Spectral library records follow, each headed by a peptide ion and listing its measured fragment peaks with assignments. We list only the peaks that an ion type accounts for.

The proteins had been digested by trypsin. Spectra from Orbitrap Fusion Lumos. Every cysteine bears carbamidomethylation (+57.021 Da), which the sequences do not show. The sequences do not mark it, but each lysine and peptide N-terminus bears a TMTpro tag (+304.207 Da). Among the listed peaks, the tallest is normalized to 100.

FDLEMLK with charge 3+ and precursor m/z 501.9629
```text
> m/z 217.137 intensiteit 8 = internal-ML-CO
> m/z 233.095 intensiteit 2 = internal-EM-CO
> m/z 243.134 intensiteit 2 = internal-LE
> m/z 245.132 intensiteit 1 = internal-ML
> m/z 261.090 intensiteit 1 = internal-EM
> m/z 282.706 intensiteit 3 = y2++
> m/z 305.215 intensiteit 6 = intact tag
> m/z 424.288 intensiteit 2 = a1
> m/z 434.293 intensiteit 1 = y1-NH3
> m/z 451.320 intensiteit 100 = y1
> m/z 452.283 intensiteit 10 = b1
> m/z 564.405 intensiteit 47 = y2
> m/z 567.310 intensiteit 82 = b2
> m/z 652.400 intensiteit 7 = a3
> m/z 680.394 intensiteit 45 = b3
> m/z 695.445 intensiteit 14 = y3
> m/z 781.441 intensiteit 12 = a4
> m/z 791.428 intensiteit 1 = b4-H2O
> m/z 806.478 intensiteit 1 = y4-H2O
> m/z 809.437 intensiteit 88 = b4
> m/z 824.489 intensiteit 1 = y4
> m/z 912.481 intensiteit 3 = a5
> m/z 940.476 intensiteit 11 = b5
```
Certainty: very strong, 99%